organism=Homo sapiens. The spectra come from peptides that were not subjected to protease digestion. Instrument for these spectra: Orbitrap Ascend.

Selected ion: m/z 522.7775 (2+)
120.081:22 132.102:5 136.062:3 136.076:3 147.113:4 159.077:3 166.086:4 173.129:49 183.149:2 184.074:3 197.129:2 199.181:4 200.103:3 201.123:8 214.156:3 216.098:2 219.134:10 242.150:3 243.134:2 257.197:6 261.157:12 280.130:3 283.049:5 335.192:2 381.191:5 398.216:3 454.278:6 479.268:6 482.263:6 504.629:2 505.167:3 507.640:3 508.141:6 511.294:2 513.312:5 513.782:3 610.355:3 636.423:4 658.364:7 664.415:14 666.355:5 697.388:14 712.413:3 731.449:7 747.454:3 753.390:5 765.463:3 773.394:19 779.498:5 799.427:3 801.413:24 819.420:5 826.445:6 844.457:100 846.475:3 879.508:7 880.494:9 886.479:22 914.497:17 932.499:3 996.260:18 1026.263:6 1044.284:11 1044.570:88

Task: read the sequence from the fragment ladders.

At charge 2+, a precursor m/z of 522.7775 gives a neutral mass of 1043.540 Da.

Stepping through the y ions from the C-terminus, beginning from water plus a proton (19.018):
y1 147.113: +128.095 = K
y2 261.157: +114.044 = N
y3 398.216: +137.059 = H
y4 511.294: +113.078 = L/I
y5 658.364: +147.070 = F
y6 773.394: +115.030 = D
y7 886.479: +113.085 = L/I
Step from the last y ion to MH+: 158.07 = a gap (could be A + S, or G + T, in either order)

From these steps alone: (158.07 Da)LDFLHNK. Read L as L or I.

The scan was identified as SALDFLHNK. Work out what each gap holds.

Gap 158.07 -> SA (158.069)
Whole peptide: calculated 1043.540 Da, measured 1043.540.

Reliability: confident
Interpreted peaks: y1 (147.113); y2 (261.157); y3 (398.216); y4 (511.294); y5 (658.364); y6 (773.394); y7 (886.479); y8^2+ (479.268); b2 (159.077); y3-17 (381.191); imm. F (120.081)
Likely interfering peptide: SIFSKFTSK (2+, m/z 522.79): b2 (201.123); y3 (335.192); y4 (482.263); y5 (610.355); y6 (697.388); y7 (844.457)